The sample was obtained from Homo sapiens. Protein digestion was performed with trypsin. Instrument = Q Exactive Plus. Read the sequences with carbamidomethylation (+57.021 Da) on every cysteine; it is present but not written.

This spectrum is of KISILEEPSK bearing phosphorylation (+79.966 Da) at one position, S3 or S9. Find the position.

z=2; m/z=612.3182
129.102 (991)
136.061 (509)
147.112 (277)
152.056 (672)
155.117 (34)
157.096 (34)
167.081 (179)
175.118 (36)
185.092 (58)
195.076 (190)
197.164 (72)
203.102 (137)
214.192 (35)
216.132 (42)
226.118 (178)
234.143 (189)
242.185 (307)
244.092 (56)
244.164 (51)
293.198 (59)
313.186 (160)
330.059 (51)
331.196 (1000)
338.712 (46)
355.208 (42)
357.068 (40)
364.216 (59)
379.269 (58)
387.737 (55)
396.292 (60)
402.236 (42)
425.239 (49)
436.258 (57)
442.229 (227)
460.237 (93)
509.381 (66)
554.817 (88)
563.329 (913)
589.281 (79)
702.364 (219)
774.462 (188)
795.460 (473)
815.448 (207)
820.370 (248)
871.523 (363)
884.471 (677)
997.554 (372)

It sits on S3: KIS(ph)ILEEPSK. The signal assigned to y3 at 331.196, y6 at 702.364 and y7 at 815.448 is compatible with S3 and not with S9.

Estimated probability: 99%
Fragment assignments: 147.11 (y1); 234.14 (y2); 331.20 (y3); 460.24 (y4); 589.28 (y5); 702.36 (y6); 815.45 (y7); 242.19 (b2); 129.10 (y1-18); 216.13 (y2-18); 313.19 (y3-18); 442.23 (y4-18); 884.47 (y8-98); 997.55 (y9-98); 795.46 (b7-98); 214.19 (a2); 563.33 (parent-98(2+)); 157.10 (internal PS-28); 167.08 (internal PS-18); 185.09 (internal PS)